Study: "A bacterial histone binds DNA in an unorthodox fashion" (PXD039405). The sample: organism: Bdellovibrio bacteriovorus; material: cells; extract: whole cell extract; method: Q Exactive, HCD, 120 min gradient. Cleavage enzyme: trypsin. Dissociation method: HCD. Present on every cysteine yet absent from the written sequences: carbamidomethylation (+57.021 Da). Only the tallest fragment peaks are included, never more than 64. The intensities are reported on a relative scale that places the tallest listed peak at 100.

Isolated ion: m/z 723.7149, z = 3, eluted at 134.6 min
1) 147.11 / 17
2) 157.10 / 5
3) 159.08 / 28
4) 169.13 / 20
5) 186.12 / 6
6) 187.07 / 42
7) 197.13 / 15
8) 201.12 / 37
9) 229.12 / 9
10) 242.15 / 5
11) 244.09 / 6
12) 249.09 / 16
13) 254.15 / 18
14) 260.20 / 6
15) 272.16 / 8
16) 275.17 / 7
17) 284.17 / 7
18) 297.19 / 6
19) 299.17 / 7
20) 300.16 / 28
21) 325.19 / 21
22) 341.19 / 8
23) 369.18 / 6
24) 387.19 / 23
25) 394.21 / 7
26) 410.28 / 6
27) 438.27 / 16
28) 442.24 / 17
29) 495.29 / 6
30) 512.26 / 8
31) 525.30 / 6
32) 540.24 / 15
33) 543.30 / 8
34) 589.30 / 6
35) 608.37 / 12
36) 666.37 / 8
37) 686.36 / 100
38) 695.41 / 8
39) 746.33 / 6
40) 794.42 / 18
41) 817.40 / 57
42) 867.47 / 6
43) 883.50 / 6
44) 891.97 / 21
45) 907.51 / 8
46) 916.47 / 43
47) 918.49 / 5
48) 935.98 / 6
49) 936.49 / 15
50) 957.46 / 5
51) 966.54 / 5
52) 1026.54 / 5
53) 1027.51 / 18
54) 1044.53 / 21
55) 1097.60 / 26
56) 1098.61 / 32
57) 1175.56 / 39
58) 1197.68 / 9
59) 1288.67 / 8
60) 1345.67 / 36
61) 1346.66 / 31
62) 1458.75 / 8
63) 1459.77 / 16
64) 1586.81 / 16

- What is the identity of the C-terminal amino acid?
  That is lysine (K).

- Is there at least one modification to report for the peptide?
  No modifications to list.

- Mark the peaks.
  147.11 [y1], 341.19 [y3], 442.24 [y4], 589.30 [y5], 686.36 [y6], 817.40 [y7], 916.47 [y8], 1044.53 [y9], 1175.56 [y10], 1288.67 [y11], 1345.67 [y12], 1458.75 [y13], 1586.81 [y15], 891.97 [y17^2+], 187.07 [b2], 300.16 [b3], 387.19 [b4], 1026.54 [y9-H2O], 1027.51 [y9-NH3], 369.18 [b4-H2O], 159.08 [a2], 272.16 [a3], 157.10 [int. VG], 169.13 [int. PV-CO], 197.13 [int. PV], 201.12 [int. IS], 242.15 [int. GAL], 254.15 [int. PVG], 299.17 [int. GALG], 325.19 [int. PVGA], 438.27 [int. PVGAL]

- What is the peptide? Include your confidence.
  1. DAISPVGALGLMQVMPFTGHK, 99%

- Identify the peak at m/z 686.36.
  The peak at m/z 686.36 belongs to y6, i.e. the last 6 residues (PFTGHK), charge 1+.

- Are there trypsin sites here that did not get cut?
  No site was missed.

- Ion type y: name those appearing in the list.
  y1, y3, y4, y5, y6, y7, y8, y9, y10, y11, y12, y13, y15 and y17.

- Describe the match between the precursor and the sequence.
  Calc. m/z 723.7113, error +4.9 ppm.